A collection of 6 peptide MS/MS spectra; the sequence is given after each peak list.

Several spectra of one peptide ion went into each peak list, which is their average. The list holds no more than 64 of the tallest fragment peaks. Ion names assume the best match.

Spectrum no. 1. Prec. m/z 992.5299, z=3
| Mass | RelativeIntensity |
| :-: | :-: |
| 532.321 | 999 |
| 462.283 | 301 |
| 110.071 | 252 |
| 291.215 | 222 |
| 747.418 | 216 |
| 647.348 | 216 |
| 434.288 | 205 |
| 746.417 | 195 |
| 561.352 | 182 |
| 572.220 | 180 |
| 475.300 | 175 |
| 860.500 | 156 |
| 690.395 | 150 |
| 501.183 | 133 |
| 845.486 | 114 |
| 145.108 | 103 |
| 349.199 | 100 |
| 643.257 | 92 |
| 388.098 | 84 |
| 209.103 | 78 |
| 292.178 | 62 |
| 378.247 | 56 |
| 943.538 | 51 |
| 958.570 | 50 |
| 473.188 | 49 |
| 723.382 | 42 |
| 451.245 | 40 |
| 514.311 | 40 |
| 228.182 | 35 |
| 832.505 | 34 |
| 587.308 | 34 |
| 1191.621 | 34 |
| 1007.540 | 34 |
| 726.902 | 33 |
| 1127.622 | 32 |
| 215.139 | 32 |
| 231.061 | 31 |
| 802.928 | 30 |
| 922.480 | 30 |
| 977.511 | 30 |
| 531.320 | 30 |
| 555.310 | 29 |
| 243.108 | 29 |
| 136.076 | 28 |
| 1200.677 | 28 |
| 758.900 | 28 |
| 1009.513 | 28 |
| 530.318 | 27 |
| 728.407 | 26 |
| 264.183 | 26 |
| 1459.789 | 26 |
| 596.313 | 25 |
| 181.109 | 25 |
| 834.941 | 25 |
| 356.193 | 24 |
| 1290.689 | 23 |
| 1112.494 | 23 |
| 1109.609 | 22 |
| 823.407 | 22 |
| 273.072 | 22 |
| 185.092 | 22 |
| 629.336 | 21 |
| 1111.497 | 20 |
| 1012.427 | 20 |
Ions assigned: immonium H = 110.071 | whole tag = 145.108 | int. HA-CO = 181.109 | int. PS = 185.092 | int. HA = 209.103 | int. NQ = 243.108 | a1 = 264.183 | y1 = 291.215 | b1 = 292.178 | b2 = 349.199 | int. NQL = 356.193 | y2 = 378.247 | a3 = 434.288 | b3 = 462.283 | y3 = 475.300 | y4-H2O = 514.311 | y4 = 532.321 | b4 = 561.352 | y5-H2O = 629.336 | y5 = 647.348 | b5 = 690.395 | b12²⁺ = 723.382 | y6-H2O = 728.407 | y6 = 746.417 | b6 = 747.418 | b13²⁺ = 758.900 | a7 = 832.505 | y7 = 845.486 | b7 = 860.500 | b8-CH4SO = 943.538 | y8 = 958.570 | b8 = 1007.540 | b18²⁺ = 1009.513 | b10-H2O = 1191.621 | y10 = 1200.677 | b11-H2O = 1290.689 | y13 = 1459.789
Peptide candidates:
* (+144.10)-FGIVEGLM(+15.99)TTVHASTANQLVVDGPSK(+144.10) (prob. 99%)
Formula: C125[13C]6H215N33[15N]2O41S | Backbone bonds with an ion: 19 of 25 | Residues whose order the peaks leave open: T9-H12, S14-A16, N17-Q18

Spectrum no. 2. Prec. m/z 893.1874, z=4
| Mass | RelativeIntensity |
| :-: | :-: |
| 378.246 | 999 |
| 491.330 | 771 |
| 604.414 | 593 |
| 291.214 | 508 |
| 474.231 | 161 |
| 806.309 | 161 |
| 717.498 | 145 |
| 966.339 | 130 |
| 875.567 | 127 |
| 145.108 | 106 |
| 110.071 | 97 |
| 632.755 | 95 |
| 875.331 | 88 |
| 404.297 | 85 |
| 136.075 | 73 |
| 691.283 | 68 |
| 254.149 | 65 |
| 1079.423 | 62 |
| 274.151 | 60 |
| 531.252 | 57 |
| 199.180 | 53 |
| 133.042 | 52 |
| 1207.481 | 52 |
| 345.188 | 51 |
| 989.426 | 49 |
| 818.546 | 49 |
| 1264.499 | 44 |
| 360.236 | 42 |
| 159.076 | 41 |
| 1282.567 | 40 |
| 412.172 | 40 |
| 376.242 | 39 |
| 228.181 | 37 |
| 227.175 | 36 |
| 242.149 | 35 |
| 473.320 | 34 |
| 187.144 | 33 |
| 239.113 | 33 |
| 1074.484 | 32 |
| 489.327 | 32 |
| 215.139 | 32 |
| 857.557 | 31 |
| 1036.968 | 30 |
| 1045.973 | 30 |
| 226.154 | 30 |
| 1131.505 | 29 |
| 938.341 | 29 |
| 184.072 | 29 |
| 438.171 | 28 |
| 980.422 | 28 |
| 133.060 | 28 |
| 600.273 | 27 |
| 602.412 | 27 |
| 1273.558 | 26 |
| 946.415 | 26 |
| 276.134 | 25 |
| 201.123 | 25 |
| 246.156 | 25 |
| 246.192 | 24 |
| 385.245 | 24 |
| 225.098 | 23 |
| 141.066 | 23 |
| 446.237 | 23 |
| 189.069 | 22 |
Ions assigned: immonium H = 110.071 | immonium C(cam) = 133.042 | int. GT-H2O = 141.066 | whole tag = 145.108 | int. GT = 159.076 | int. IT-CO = 187.144 | int. GM = 189.069 | int. LL-CO = 199.180 | int. SL = 201.123 | int. IT = 215.139 | int. HS = 225.098 | int. LL = 227.175 | int. TH = 239.113 | int. LQ = 242.149 | a1 = 246.156 | b1 = 274.151 | int. FQ = 276.134 | y1 = 291.214 | b2 = 345.188 | y2-H2O = 360.236 | y2 = 378.246 | int. GTLL = 385.245 | a3 = 446.237 | y3-H2O = 473.320 | b3 = 474.231 | y3 = 491.330 | b4 = 531.252 | y4 = 604.414 | b5 = 691.283 | y5 = 717.498 | b6 = 806.309 | y6 = 818.546 | y7-H2O = 857.557 | y7 = 875.567 | a7 = 938.341 | b7 = 966.339 | b16-H2O²⁺ = 980.422 | b16²⁺ = 989.426 | b17-H2O²⁺ = 1036.968 | b17²⁺ = 1045.973 | b18²⁺ = 1074.484 | b8 = 1079.423 | b20²⁺ = 1131.505 | b9 = 1207.481 | b10 = 1264.499 | b24-H2O²⁺ = 1273.558 | b24²⁺ = 1282.567
Peptide candidates:
* (+144.10)-EAEGC(+57.02)DC(+57.02)LQGFQITHSLGGGTGSGMGTLLISK(+144.10) (prob. 99%)
Formula: C144[13C]6H245N41[15N]2O51S3 | Backbone bonds with an ion: 22 of 31 | Residues whose order the peaks leave open: F11-S16, T21-G24

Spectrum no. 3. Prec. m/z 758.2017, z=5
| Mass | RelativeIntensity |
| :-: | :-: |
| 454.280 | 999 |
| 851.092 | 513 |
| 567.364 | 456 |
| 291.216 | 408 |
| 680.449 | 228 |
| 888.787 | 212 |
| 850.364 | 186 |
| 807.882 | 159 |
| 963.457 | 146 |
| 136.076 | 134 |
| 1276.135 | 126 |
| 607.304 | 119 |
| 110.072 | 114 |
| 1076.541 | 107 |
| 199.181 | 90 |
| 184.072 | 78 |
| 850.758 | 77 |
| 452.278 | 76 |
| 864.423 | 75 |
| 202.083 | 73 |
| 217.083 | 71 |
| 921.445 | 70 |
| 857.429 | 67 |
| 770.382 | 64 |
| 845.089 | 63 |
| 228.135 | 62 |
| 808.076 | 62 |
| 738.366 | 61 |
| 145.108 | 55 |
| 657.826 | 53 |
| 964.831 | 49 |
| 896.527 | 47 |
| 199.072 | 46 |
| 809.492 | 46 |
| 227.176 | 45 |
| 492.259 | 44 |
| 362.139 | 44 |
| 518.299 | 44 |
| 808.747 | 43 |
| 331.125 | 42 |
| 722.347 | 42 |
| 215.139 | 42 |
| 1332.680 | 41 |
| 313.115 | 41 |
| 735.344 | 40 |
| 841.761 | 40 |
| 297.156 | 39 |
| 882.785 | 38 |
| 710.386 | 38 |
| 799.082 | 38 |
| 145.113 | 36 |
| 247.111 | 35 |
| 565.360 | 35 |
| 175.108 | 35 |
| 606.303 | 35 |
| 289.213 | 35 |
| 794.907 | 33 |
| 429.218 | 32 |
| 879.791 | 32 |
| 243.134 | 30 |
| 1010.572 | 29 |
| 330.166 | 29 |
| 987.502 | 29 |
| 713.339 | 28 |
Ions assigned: immonium H = 110.072 | immonium Y = 136.076 | whole tag = 145.108 | int. NS-H2O = 184.072 | int. SE-H2O = 199.072 | int. II-CO = 199.181 | int. NS = 202.083 | int. LE-CO = 215.139 | int. SE = 217.083 | int. II = 227.176 | int. NI = 228.135 | int. LE = 243.134 | y1 = 291.216 | int. NSE-H2O = 313.115 | int. SEL = 330.166 | int. NSE = 331.125 | y2 = 454.280 | b3 = 492.259 | y3 = 567.364 | b4 = 606.303 | b9²⁺ = 607.304 | b10²⁺ = 657.826 | y4 = 680.449 | int. PVRDLE = 710.386 | b11-H2O²⁺ = 713.339 | b11²⁺ = 722.347 | b5 = 735.344 | b19³⁺ = 770.382 | b13²⁺ = 807.882 | b20³⁺ = 808.076 | y5 = 809.492 | b21³⁺ = 851.092 | b14²⁺ = 864.423 | b22³⁺ = 888.787 | y6 = 896.527 | b15²⁺ = 921.445 | b7 = 963.457 | y7 = 1010.572 | b8 = 1076.541 | b21²⁺ = 1276.135 | b22²⁺ = 1332.680
Peptide candidates:
* (+144.10)-AFENEDIIHTEGNINPVRDLEIINSELIYK(+144.10) (prob. 99%)
Formula: C163[13C]6H268N42[15N]2O54 | Backbone bonds with an ion: 22 of 29 | Residues whose order the peaks leave open: A1-E3, D6-I7, G12-N13, P16-D19

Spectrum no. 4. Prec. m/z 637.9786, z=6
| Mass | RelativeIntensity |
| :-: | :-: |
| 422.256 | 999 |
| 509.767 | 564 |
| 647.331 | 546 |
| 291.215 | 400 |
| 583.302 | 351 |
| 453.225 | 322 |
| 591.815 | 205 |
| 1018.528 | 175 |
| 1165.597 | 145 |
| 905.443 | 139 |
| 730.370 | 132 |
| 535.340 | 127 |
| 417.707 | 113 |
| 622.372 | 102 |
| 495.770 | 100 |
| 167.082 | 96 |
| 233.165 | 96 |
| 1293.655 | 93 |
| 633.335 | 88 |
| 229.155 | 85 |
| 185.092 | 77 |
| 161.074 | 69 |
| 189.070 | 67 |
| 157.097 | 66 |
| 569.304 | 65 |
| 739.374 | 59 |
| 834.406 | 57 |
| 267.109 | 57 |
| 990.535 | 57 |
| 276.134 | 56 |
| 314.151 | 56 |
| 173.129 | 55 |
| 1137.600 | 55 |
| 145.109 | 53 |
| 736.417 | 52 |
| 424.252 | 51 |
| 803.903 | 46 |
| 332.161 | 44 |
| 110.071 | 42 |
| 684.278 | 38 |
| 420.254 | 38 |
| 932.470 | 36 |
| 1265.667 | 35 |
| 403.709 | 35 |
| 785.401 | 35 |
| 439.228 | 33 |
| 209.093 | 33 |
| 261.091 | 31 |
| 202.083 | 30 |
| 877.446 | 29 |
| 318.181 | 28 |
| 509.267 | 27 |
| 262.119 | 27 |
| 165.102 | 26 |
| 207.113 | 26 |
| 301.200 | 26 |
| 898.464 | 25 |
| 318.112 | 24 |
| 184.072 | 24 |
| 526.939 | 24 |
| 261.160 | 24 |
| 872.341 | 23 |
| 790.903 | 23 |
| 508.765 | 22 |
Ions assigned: immonium H = 110.071 | whole tag = 145.109 | int. PS-CO = 157.097 | int. GM-CO = 161.074 | int. PS-H2O = 167.082 | int. NS-H2O = 184.072 | int. PS = 185.092 | int. GM = 189.070 | int. NS = 202.083 | int. LF-CO = 233.165 | int. ME = 261.091 | int. LF = 261.160 | int. FN = 262.119 | int. HE = 267.109 | int. FQ = 276.134 | y1 = 291.215 | int. PSF-H2O = 314.151 | int. GME = 318.112 | int. FLG = 318.181 | int. PSF = 332.161 | b5²⁺ = 417.707 | y2 = 422.256 | b6²⁺ = 453.225 | b7²⁺ = 509.767 | y3 = 535.340 | b8²⁺ = 583.302 | y4 = 622.372 | b9²⁺ = 647.331 | b11-H2O²⁺ = 730.370 | y5 = 736.417 | b11²⁺ = 739.374 | b12-H2O²⁺ = 803.903 | b5 = 834.406 | a6 = 877.446 | b6 = 905.443 | a7 = 990.535 | b7 = 1018.528 | a8 = 1137.600 | b8 = 1165.597 | a9 = 1265.667 | b9 = 1293.655
Peptide candidates:
* (+144.10)-FRC(+57.02)PEALFQPSFLGMESC(+57.02)GIHETTFNSIMK(+144.10) (prob. 90%)
Formula: C164[13C]6H260N42[15N]2O48S4 | Backbone bonds with an ion: 11 of 29 | Residues whose order the peaks leave open: F1-E5, P10-S11, F12-F25

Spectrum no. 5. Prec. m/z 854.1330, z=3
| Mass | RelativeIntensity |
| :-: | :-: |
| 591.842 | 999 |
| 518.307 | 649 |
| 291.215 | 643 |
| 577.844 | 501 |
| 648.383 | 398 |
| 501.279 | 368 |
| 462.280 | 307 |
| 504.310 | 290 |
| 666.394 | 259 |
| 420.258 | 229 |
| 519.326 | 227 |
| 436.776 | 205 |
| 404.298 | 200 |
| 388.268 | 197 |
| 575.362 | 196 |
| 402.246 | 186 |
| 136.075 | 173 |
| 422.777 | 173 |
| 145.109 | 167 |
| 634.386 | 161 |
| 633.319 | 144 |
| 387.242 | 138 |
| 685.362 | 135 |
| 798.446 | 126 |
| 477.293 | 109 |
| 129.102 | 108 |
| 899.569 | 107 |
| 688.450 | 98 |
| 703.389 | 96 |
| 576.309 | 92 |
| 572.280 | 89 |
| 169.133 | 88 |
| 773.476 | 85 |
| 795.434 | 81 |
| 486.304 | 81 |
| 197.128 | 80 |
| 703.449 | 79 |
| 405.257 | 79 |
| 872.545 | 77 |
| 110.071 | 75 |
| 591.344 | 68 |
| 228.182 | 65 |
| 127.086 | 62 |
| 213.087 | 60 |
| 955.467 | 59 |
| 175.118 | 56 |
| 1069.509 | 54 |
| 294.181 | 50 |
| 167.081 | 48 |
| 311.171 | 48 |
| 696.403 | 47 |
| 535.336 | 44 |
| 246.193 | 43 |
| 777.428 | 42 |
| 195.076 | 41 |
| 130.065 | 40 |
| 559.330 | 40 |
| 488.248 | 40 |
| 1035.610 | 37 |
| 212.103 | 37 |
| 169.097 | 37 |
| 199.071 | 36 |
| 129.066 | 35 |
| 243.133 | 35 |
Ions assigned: immonium Y = 136.075 | whole tag = 145.109 | int. PV-CO = 169.133 | int. PV = 197.128 | y1 = 291.215 | int. PVN = 311.171 | b5²⁺ = 387.242 | y2-H2O = 402.246 | y2 = 420.258 | b6²⁺ = 436.776 | b4 = 501.279 | b7²⁺ = 518.307 | y3 = 519.326 | int. K(+144.10)VY = 535.336 | b8²⁺ = 591.842 | y9²⁺ = 633.319 | b9²⁺ = 648.383 | y4 = 666.394 | b5 = 773.476 | y5-H2O = 777.428 | y5 = 795.434 | b6 = 872.545 | y6 = 955.467 | b7 = 1035.610 | y7 = 1069.509
Peptide candidates:
* (+144.10)-GLADK(+144.10)VYFLPVNC(+57.02)EFVEK(+144.10) (prob. 99%)
Formula: C111[13C]9H186N25[15N]3O31S | Backbone bonds with an ion: 13 of 17 | Residues whose order the peaks leave open: G1-D4, P10-V11

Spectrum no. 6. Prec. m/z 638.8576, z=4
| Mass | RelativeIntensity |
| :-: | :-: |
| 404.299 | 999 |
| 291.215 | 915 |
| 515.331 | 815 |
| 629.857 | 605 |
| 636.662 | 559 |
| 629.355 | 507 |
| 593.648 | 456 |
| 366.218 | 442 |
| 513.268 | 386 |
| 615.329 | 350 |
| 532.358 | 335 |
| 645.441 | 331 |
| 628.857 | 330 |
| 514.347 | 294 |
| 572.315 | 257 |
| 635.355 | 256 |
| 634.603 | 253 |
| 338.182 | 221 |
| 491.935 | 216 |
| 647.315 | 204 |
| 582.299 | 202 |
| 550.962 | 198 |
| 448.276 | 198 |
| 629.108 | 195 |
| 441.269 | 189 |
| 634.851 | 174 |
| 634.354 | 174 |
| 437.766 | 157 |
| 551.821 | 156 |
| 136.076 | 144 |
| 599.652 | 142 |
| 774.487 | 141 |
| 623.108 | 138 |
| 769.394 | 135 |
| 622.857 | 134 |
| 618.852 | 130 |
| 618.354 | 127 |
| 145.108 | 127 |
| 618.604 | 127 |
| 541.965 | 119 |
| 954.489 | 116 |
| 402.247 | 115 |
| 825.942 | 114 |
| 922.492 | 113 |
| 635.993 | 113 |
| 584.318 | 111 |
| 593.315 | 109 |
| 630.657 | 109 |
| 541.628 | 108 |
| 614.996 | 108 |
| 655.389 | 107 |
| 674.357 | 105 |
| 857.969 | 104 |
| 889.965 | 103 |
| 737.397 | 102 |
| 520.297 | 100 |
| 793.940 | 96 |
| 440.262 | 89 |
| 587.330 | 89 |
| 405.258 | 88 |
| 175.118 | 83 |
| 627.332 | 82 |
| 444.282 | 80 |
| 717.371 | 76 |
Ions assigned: whole tag = 145.108 | y1 = 291.215 | b4²⁺ = 366.218 | int. EK(+144.10) = 402.247 | y2 = 404.299 | b9³⁺ = 513.268 | y3-H2O = 514.347 | y3-NH3 = 515.331 | y3 = 532.358 | b10³⁺ = 550.962 | b11³⁺ = 593.648 | prec-CH4SO⁴⁺ = 622.857 | prec-CH4SO⁴⁺+i = 623.108 | prec-H2O⁴⁺ = 634.354 | prec-NH3⁴⁺ = 634.603 | prec-NH3⁴⁺+i = 634.851 | b12³⁺ = 636.662 | y4 = 645.441 | b13³⁺ = 674.357 | b9²⁺ = 769.394 | y5 = 774.487 | b10²⁺ = 825.942 | b11²⁺ = 889.965 | b12²⁺ = 954.489
Peptide candidates:
* (+144.10)-AQK(+144.10)DEEK(+144.10)M(+15.99)EIQEIQLK(+144.10) (prob. 99%)
Formula: C99[13C]12H190N26[15N]4O35S | Backbone bonds with an ion: 8 of 15 | Residues whose order the peaks leave open: A1-D4, E5-E9

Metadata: Sample origin: Plasmodium falciparum. The method of fragmentation was HCD.